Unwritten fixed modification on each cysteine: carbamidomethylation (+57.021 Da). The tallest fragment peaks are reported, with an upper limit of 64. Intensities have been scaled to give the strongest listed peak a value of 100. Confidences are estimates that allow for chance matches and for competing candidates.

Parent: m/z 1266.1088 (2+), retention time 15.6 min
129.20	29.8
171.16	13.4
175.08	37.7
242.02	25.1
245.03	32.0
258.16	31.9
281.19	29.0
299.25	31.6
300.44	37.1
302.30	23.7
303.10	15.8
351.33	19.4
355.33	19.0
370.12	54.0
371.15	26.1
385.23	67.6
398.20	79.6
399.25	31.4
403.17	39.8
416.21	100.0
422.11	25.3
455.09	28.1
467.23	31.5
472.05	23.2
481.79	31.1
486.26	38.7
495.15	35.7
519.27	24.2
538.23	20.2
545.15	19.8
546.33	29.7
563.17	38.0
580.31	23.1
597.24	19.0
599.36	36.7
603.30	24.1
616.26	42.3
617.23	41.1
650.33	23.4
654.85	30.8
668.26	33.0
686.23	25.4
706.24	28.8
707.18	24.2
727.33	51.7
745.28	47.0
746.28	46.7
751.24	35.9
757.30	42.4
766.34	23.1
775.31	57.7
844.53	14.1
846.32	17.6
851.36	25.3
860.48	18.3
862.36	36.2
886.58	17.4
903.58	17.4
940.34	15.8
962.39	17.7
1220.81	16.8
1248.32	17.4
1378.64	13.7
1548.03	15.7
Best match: [Acetyl]-AGSPGSGVSLEGISLESSEEAELQR - 99%
Molecular formula: C104H171N29O44 | Precursor mass error: -0.2 ppm | Bond coverage: 8 of 24 | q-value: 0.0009 | Neutral mass: 2530.203 Da | Order not fixed by the main ion series: A1-G2, P4-E19
What each peak is:
  175.08 y1
  303.10 y2
  416.21 y3
  545.15 y4
  616.26 y5
  745.28 y6
  171.16 b2
  258.16 b3
  398.20 y3-H2O
  727.33 y6-H2O
  886.58 y16-H2O(2+)
  538.23 b7-H2O

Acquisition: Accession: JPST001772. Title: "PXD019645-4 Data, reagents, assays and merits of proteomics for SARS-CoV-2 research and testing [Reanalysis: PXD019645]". Protease: trypsin. Run on Orbitrap Fusion Lumos. Fragment m/z values are accurate only to about 0.5.